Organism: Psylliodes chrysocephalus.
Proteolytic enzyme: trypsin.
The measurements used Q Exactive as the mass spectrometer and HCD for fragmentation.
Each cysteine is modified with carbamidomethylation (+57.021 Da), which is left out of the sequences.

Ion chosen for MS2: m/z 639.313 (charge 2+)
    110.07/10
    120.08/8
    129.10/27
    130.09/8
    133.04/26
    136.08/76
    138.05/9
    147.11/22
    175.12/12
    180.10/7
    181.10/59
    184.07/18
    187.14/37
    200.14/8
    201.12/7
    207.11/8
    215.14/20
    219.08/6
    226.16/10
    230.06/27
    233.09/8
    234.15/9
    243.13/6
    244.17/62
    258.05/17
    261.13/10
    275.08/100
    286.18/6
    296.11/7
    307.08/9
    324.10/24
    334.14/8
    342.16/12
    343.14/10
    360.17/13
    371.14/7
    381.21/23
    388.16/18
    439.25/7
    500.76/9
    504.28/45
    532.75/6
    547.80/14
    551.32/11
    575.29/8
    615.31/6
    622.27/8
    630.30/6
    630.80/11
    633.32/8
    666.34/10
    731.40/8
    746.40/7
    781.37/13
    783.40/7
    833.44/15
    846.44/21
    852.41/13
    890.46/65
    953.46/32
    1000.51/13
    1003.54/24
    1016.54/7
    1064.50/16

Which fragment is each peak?
275.08 b2 | 136.08 Imm-Y | 890.46 y8 | 244.17 y2 | 504.28 y4 | 129.10 y1-H2O | 133.04 a1 | 1003.54 y9 | 147.11 y1 | 215.14 int. IE-CO | 388.16 b3 | 258.05 b2-NH3 | 833.44 y7 | 360.17 a3 | 630.80 parent-NH3++ | 226.16 y2-H2O | 261.13 int. PY | 130.09 y1-NH3 | 633.32 y5 | 746.40 y6 | 201.12 int. SI | 371.14 b3-NH3 | 615.31 y5-H2O | 243.13 int. IE

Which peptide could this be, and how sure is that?
CNIGSIEPYPK (very strong, 99%)

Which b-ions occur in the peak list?
b2 and b3.

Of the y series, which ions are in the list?
y1, y2, y4, y5, y6, y7, y8 and y9.